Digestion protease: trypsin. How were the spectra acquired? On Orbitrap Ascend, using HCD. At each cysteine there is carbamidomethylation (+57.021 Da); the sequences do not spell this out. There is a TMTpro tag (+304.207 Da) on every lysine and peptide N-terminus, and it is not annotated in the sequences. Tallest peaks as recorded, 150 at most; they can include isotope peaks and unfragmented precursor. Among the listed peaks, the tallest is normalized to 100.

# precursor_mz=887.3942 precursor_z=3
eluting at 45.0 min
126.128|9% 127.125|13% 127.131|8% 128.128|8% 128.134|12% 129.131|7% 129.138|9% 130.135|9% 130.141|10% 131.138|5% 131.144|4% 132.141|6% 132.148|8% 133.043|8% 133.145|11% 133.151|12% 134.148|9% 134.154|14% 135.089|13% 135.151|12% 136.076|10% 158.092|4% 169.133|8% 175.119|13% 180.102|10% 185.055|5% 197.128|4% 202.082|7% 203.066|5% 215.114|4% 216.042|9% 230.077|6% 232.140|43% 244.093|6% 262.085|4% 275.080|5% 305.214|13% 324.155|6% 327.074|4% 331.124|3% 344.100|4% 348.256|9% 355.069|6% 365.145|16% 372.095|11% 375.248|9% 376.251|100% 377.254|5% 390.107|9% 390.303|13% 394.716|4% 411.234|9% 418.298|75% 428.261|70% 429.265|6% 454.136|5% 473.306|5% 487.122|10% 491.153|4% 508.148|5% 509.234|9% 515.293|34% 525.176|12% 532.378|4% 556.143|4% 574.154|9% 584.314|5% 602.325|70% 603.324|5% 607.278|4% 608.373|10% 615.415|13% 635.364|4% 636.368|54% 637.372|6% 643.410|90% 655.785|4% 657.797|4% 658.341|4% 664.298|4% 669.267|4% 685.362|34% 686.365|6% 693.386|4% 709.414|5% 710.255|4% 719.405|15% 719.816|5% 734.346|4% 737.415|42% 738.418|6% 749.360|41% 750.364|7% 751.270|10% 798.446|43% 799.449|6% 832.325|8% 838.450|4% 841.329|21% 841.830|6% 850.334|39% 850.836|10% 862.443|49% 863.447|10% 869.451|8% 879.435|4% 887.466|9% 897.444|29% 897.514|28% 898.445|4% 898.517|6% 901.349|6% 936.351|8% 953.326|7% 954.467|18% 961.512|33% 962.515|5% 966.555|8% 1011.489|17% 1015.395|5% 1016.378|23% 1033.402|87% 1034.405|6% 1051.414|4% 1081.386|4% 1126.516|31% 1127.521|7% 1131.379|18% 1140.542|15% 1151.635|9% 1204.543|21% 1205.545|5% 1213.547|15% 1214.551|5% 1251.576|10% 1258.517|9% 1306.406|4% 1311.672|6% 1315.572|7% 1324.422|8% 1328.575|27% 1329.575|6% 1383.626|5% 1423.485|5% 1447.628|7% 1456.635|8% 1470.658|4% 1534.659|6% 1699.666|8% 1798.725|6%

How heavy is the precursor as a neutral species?
A neutral mass of 2659.161 Da follows from (m/z − 1.00728) × 3.

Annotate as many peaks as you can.
m/z 175.12: y1
m/z 232.14: y2
m/z 428.26: y4
m/z 515.29: y5
m/z 602.33: y6
m/z 749.36: y7
m/z 862.44: y8
m/z 961.51: y9
m/z 1204.54: y10
m/z 1447.63: y12
m/z 1534.66: y13
m/z 376.25: b1
m/z 473.31: b2
m/z 636.37: b3
m/z 737.42: b4
m/z 897.44: b5
m/z 954.47: b6
m/z 1011.49: b7
m/z 1126.52: b8
m/z 1213.55: b9
m/z 1328.58: b10
m/z 1456.64: b11
m/z 1699.67: b12
m/z 1798.73: b13
m/z 158.09: y1-NH3
m/z 215.11: y2-NH3
m/z 411.23: y4-NH3
m/z 584.31: y6-H2O
m/z 685.36: y7-CH4SO
m/z 798.45: y8-CH4SO
m/z 897.51: y9-CH4SO
m/z 1140.54: y10-CH4SO
m/z 1315.57: y11-NH3
m/z 657.80: y11-H2O^2
m/z 1383.63: y12-CH4SO
m/z 1470.66: y13-CH4SO
m/z 719.41: b4-H2O
m/z 879.44: b5-H2O
m/z 348.26: a1
m/z 608.37: a3
m/z 869.45: a5
m/z 169.13: int(PV-CO)
m/z 185.06: int(DS-H2O)
m/z 197.13: int(PV)
m/z 203.07: int(DS)
m/z 230.08: int(GGD)
m/z 244.09: int(DQ)
m/z 262.09: int(TC)
m/z 275.08: int(CGG)
m/z 331.12: int(SDQ)
m/z 344.10: int(QY[Phospho]-CO)
m/z 372.10: int(QY[Phospho])
m/z 390.11: int(CGGD)
m/z 487.12: int(DQY[Phospho])
m/z 574.15: int(SDQY[Phospho])
m/z 133.04: immonium C(cam)
m/z 136.08: immonium Y
m/z 216.04: immonium Y(ph)
m/z 305.21: tag ion
m/z 126.13: reporter ion
m/z 127.13: reporter ion
m/z 127.13: reporter ion
m/z 128.13: reporter ion
m/z 128.13: reporter ion
m/z 129.13: reporter ion
m/z 129.14: reporter ion
m/z 130.14: reporter ion
m/z 130.14: reporter ion
m/z 131.14: reporter ion
m/z 131.14: reporter ion
m/z 132.14: reporter ion
m/z 132.15: reporter ion
m/z 133.15: reporter ion
m/z 133.15: reporter ion
m/z 134.15: reporter ion
m/z 134.15: reporter ion
m/z 135.15: reporter ion
m/z 377.25: b1 M+1
m/z 429.27: y4 M+1
m/z 603.32: y6 M+1
m/z 637.37: b3 M+1
m/z 686.37: y7-CH4SO M+1
m/z 738.42: b4 M+1
m/z 750.36: y7 M+1
m/z 799.45: y8-CH4SO M+1
m/z 863.45: y8 M+1
m/z 898.45: b5 M+1
m/z 898.52: y9-CH4SO M+1
m/z 962.52: y9 M+1
m/z 1127.52: b8 M+1
m/z 1205.55: y10 M+1
m/z 1214.55: b9 M+1
m/z 1329.58: b10 M+1

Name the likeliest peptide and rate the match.
APYTCGGDSDQY[Phospho]VLM[Oxidation]SSPVGR
Confidence in the match: 0.99

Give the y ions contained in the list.
y1, y2, y4, y5, y6, y7, y8, y9, y10, y12 and y13.

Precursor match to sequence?
Using the theoretical m/z of 887.3946, one obtains an error of -0.5 ppm.

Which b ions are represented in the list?
b1, b2, b3, b4, b5, b6, b7, b8, b9, b10, b11, b12 and b13.

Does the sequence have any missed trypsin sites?
No.